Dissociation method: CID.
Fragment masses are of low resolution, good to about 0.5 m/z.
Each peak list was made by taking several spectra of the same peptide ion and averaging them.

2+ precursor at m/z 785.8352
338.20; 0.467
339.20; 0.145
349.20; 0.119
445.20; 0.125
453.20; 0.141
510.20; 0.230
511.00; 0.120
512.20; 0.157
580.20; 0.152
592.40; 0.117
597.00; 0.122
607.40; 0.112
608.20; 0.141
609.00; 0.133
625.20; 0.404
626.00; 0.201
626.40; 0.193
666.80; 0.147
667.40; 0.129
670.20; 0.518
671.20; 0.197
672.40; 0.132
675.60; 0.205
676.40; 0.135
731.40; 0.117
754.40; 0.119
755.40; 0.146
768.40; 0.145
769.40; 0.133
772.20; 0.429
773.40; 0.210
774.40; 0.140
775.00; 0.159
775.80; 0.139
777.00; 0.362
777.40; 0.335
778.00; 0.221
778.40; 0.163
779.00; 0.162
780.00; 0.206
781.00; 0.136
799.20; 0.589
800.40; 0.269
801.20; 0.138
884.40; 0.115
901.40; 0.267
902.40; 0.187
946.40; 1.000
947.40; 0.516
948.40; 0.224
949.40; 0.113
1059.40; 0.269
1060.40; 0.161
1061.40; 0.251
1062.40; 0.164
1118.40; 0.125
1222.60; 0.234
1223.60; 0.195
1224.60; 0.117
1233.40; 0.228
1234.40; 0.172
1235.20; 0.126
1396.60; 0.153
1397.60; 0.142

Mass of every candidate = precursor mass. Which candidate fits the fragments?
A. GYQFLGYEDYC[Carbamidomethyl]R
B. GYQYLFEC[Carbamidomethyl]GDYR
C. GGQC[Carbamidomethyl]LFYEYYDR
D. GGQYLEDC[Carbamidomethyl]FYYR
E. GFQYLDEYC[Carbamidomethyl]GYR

GYQYLFEC[Carbamidomethyl]GDYR, listed as B.

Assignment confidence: high, 99%
Fragment assignments:
946.40	y7
799.20	y6
670.20	y5
947.40	y7 isotope
338.20	y2
772.20	b6
625.20	b5
777.00	precursor-H2O 2+
1059.40	y8
901.40	b7
1061.40	b8
1222.60	y9
510.20	y4
1233.40	b10
671.20	y5 isotope
1223.60	y9 isotope
902.40	b7 isotope
1234.40	b10 isotope
1062.40	b8 isotope
1060.40	y8 isotope
512.20	b4
1396.60	b11
1397.60	b11 isotope
608.20	b5-NH3
453.20	y3
1118.40	b9
754.40	b6-H2O
349.20	b3
884.40	b7-NH3